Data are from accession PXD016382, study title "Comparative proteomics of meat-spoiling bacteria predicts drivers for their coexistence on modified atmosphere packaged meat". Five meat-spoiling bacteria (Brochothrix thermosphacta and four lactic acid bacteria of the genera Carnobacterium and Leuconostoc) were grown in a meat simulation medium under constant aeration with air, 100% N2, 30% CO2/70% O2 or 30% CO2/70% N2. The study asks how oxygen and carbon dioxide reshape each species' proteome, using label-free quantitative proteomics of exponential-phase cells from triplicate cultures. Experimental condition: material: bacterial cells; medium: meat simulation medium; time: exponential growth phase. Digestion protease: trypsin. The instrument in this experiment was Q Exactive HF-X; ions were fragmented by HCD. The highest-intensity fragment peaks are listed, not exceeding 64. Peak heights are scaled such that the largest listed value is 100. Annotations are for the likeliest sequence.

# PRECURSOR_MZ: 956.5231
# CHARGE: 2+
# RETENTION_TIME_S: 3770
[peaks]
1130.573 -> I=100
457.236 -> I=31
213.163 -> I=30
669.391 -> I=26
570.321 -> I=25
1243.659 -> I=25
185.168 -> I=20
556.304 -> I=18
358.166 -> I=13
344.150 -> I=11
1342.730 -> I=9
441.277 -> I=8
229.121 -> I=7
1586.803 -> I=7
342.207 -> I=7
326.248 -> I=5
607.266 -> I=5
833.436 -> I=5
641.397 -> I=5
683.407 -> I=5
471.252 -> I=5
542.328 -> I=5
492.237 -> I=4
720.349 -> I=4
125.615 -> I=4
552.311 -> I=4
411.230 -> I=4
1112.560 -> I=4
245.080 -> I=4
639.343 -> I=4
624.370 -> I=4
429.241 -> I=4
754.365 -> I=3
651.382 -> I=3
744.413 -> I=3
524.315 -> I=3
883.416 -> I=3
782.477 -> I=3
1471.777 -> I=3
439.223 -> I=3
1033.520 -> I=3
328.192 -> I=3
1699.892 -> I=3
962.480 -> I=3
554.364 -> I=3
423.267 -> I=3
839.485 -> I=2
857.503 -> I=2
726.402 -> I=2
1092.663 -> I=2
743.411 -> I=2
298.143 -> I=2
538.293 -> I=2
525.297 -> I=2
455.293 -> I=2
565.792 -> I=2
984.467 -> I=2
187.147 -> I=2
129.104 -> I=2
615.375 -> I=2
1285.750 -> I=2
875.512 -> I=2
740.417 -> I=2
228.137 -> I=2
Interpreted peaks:
| m/z | ion |
|---|---|
| 492.237 | y4 |
| 607.266 | y5 |
| 720.349 | y6 |
| 833.436 | y7 |
| 962.480 | y8 |
| 1033.520 | y9 |
| 1130.573 | y10 |
| 565.792 | y10++ |
| 1243.659 | y11 |
| 1342.730 | y12 |
| 1471.777 | y13 |
| 1586.803 | y14 |
| 1699.892 | y15 |
| 213.163 | b2 |
| 326.248 | b3 |
| 441.277 | b4 |
| 570.321 | b5 |
| 669.391 | b6 |
| 782.477 | b7 |
| 129.104 | y1-H2O |
| 1112.560 | y10-H2O |
| 423.267 | b4-H2O |
| 552.311 | b5-H2O |
| 651.382 | b6-H2O |
| 185.168 | a2 |
| 542.328 | a5 |
| 641.397 | a6 |
| 229.121 | internal ID |
| 245.080 | internal DE |
| 298.143 | internal PAE |
| 328.192 | internal VID |
| 342.207 | internal EVI |
| 344.150 | internal DEV |
| 358.166 | internal IDE |
| 411.230 | internal IPAE |
| 457.236 | internal VIDE |
| 471.252 | internal ELLD |
| 524.315 | internal PAELL |
| 639.343 | internal PAELLD |
Best match: LVIDEVIPAELLDDETK - confident, 99%
Mods: none; Theoretical neutral mass: 1911.0088 Da; Mass error: +11.9 ppm; Bonds covered: 12 of 16; Protein's organism: Brochothrix thermosphacta; Measured neutral mass: 1911.032 Da